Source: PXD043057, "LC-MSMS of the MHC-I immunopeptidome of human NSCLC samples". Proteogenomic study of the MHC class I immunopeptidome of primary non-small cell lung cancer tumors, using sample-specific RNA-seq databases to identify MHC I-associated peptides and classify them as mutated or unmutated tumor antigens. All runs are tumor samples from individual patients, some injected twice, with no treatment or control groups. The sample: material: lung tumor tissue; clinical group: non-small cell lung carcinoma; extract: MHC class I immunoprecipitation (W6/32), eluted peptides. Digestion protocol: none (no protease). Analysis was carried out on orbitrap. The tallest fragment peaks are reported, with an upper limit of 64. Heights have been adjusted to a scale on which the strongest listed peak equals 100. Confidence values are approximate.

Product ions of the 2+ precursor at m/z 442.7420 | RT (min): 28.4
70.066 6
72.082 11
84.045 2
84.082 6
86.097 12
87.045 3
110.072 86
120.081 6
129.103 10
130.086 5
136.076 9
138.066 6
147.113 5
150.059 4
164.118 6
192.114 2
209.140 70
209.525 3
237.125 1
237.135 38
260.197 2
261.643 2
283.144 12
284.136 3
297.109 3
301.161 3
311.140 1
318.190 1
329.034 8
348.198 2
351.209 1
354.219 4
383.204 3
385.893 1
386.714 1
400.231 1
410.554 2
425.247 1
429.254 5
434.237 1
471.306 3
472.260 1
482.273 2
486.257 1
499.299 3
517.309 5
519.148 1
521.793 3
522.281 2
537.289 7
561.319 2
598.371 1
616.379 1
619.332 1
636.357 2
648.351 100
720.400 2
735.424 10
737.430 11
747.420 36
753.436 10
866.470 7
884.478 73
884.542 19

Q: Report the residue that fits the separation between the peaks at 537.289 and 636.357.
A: Between the peaks lies a gap of 99.068, matching valine (V), for which the residue mass is 99.068.

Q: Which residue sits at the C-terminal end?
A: M = methionine.

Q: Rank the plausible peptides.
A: HVSGRVVM
Estimated probability: 99%
Other candidates: none

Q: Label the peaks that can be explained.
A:
- V immonium, 72.082
- H immonium, 110.072
- y1, 150.059
- a2, 209.140
- b2, 237.135
- int SGR, 301.161
- y3, 348.198
- int VSGR, 400.231
- b5, 537.289
- y5, 561.319
- b6-17, 619.332
- b6, 636.357
- y6, 648.351
- b7, 735.424
- y7, 747.420
- precursor, 884.478

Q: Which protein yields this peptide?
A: AP-2 complex subunit mu (AP2M1, Q96CW1), residues 195 to 202.

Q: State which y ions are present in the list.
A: y1, y3, y5, y6 and y7.